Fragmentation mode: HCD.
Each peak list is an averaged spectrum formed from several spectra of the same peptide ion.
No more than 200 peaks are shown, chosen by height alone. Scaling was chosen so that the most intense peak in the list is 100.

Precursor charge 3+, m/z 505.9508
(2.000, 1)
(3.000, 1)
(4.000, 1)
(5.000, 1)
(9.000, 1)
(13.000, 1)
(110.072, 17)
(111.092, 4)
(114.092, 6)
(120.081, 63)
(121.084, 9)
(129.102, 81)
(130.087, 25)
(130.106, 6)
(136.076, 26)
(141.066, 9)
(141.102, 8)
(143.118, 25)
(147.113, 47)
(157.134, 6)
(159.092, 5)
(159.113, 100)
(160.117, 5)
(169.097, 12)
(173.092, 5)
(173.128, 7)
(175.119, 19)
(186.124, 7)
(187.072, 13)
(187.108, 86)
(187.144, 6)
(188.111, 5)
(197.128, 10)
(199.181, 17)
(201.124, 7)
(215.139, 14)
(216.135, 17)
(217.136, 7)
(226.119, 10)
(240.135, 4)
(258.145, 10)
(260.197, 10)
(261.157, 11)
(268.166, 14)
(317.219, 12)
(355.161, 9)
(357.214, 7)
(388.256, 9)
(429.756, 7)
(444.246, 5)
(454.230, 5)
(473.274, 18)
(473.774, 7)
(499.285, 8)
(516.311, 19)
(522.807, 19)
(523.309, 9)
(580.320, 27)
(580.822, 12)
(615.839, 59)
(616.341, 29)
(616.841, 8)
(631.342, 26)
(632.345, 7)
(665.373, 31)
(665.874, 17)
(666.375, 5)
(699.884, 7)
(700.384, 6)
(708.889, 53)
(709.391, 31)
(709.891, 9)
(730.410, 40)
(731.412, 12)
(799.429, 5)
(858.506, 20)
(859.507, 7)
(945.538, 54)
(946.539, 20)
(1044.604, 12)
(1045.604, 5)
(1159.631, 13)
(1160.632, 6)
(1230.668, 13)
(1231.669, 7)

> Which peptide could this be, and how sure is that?
- VSVADVSKVDQAGLK (99%)

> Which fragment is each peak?
147.113 → y1 +K
260.197 → y2 +L
317.219 → y3 +G
159.113 → y3++
388.256 → y4 +A
516.311 → y5 +Q
631.342 → y6 +D
730.410 → y7 +V
858.506 → y8 +K
429.756 → y8++
945.538 → y9 +S
473.274 → y9++
1044.604 → y10 +V
522.807 → y10++
1159.631 → y11 +D
580.320 → y11++
1230.668 → y12 +A
615.839 → y12++
665.373 → y13++ +V
708.889 → y14++ +S
187.108 → b2 +VS
357.214 → b4 +VA
129.102 → y1-H2O
130.087 → y1-NH3
499.285 → y5-NH3
699.884 → y14-H2O++
169.097 → b2-H2O
268.166 → b3-H2O
454.230 → b5-H2O
187.072 → int. AD
216.135 → int. SK
240.135 → int. SVA-H2O
258.145 → int. SVA
130.106 → y1-H2O M+1
188.111 → b2 M+1
473.774 → y9++ M+1
523.309 → y10++ M+1
580.822 → y11++ M+1
616.341 → y12++ M+1
616.841 → y12++ M+2
632.345 → y6 M+1
665.874 → y13++ M+1
666.375 → y13++ M+2
700.384 → y14-H2O++ M+1
709.391 → y14++ M+1
709.891 → y14++ M+2
731.412 → y7 M+1
859.507 → y8 M+1
946.539 → y9 M+1
1045.604 → y10 M+1
1160.632 → y11 M+1
1231.669 → y12 M+1

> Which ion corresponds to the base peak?
m/z 159.113 is assigned as y3++, that is, the last 3 residues (GLK), charge 2+.